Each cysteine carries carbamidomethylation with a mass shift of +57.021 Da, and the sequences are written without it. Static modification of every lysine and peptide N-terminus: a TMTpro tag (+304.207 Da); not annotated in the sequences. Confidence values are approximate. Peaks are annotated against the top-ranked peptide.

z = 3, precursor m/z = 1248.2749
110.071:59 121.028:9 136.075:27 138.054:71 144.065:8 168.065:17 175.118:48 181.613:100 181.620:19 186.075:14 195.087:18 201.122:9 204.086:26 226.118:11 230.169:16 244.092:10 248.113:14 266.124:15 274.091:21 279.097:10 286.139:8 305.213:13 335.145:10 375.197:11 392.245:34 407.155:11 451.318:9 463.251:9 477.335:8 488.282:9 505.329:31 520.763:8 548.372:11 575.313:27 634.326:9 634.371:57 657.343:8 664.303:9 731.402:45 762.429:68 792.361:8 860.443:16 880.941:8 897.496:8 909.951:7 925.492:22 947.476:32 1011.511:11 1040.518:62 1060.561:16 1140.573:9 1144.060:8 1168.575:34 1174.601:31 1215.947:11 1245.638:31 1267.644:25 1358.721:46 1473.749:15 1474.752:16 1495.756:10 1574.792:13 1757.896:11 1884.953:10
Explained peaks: b4 = 762.429 | b6 = 1040.518 | Imm-H = 110.071 | b3 = 634.371 | y1 = 175.118 | y13 = 1358.721 | y7 = 731.402 | b7 = 1168.575 | b1 = 392.245 | y9 = 947.476 | y12 = 1245.638 | b2 = 505.329 | y11 = 1174.601 | Imm-Y = 136.075 | y5 = 575.313 | b8 = 1267.644 | b5 = 925.492 | internal HG = 195.087 | y10 = 1060.561 | y14 isotope = 1474.752 | y8 = 860.443 | internal GAH = 266.124 | y14 = 1473.749 | cleaved tag = 305.213 | y15 = 1574.792 | y3 = 375.197 | y20-H3PO4++ = 1011.511 | internal QYD = 407.155 | b10 = 1495.756 | y19-H3PO4 = 1884.953 | internal YD = 279.097 | internal DQ = 244.092 | internal LS = 201.122 | y4 = 488.282 | internal LDG = 286.139 | a5 = 897.496 | b19-H3PO4++ = 1144.060 | a2 = 477.335 | b13++ = 880.941
Plausible peptides:
* SLEQYDQVLDGAHGAS(+79.97)LTDLANLSEGVSLAER [95%]
Mods: phosphorylation on S16 | Calculated mass: 3741.8059 Da | Mass error: -0.8 ppm | Bond coverage: 23 of 31 | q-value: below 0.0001 | From protein: Epidermal growth factor receptor substrate 15-like 1 (EPS15L1, Q9UBC2) | Observed mass: 3741.803 Da

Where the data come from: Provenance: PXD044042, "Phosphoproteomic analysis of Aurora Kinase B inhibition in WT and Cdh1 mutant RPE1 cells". organism=Homo sapiens. Recorded for this sample: strain: RPE1; material: cells; tmt mix: wild type and Cdh1 mutant, barasertib and untreated. Proteolysis: trypsin. Acquired on Orbitrap Eclipse with HCD.